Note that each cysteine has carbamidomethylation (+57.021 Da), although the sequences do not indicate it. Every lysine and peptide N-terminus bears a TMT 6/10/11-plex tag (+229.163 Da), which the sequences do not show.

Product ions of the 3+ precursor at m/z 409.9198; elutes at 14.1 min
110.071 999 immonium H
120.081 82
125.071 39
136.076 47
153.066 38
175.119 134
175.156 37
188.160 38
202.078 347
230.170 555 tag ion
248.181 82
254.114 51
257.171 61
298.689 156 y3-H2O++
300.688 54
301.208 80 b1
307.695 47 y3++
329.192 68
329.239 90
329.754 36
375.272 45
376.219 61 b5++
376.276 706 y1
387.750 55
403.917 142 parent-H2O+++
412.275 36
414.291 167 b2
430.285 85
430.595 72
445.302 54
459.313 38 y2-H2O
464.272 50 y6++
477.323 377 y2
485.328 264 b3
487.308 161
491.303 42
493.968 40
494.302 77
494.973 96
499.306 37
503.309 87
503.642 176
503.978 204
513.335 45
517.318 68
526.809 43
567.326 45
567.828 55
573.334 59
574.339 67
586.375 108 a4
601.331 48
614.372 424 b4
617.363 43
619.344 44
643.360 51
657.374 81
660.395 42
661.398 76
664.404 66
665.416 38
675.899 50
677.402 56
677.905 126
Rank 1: ALAEHTK
Confidence: confident, 98%
Modifications: only the fixed ones
Formula: C49[13C]8H96N12[15N]2O15
Calculated mass: 1226.7389 Da
Error: -1.1 ppm
Bond coverage: 6 of 6

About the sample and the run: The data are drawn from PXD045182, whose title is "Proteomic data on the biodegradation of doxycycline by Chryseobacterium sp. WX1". Source species: Chryseobacterium sp. P567. The sample: strain: WX1; material: cells; time: 24 h; medium: doxycycline degradation medium. Digestion enzyme: trypsin. Instrument used: Orbitrap Exploris 480. Fragmentation used: HCD.